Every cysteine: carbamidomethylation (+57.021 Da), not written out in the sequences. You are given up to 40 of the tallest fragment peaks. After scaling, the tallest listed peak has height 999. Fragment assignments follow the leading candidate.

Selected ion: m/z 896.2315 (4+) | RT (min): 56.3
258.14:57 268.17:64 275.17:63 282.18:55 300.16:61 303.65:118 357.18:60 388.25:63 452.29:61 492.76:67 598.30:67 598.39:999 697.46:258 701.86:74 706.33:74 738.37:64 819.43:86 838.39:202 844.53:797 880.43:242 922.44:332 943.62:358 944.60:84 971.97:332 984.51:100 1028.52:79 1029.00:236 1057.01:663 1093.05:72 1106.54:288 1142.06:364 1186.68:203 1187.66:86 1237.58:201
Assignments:
- y2, 275.17
- y3, 388.25
- y5, 598.39
- y6, 697.46
- y7, 844.53
- y8, 943.62
- y10, 1186.68
- b3, 300.16
- b11, 1237.58
- b15^2+, 838.39
- b17^2+, 922.44
- b18^2+, 971.97
- b19^2+, 1028.52
- b20^2+, 1057.01
- b21^2+, 1106.54
- b22^2+, 1142.06
- b25^3+, 880.43
- y2-NH3, 258.14
- internal-PAV, 268.17
- internal-LNE, 357.18
- internal-PLLQ, 452.29
Shortlist:
1) DAIYHSTYTGKPPDEPAVLGVALNEVFVPLLQK [0.50]
2) DALYHSTYTGKPPDEPAVLGVALNEVFVPLLQK [0.50]
The I/L forms fit the peaks equally well.

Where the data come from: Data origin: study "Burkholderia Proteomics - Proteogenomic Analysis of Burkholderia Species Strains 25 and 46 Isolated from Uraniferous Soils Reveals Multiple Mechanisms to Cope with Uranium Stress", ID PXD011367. The specimen is from Burkholderia sp. H5.7(2011). The sample: strain: SRS-46; genome: SAMN08567954; material: cells; treatment: untreated (no uranium); dose: 0 µM uranium; time: 1 day; medium: 4 M medium with 0.04% yeast extract. The proteins had been digested by trypsin. The mass spectrometer used for acquisition was Q Exactive.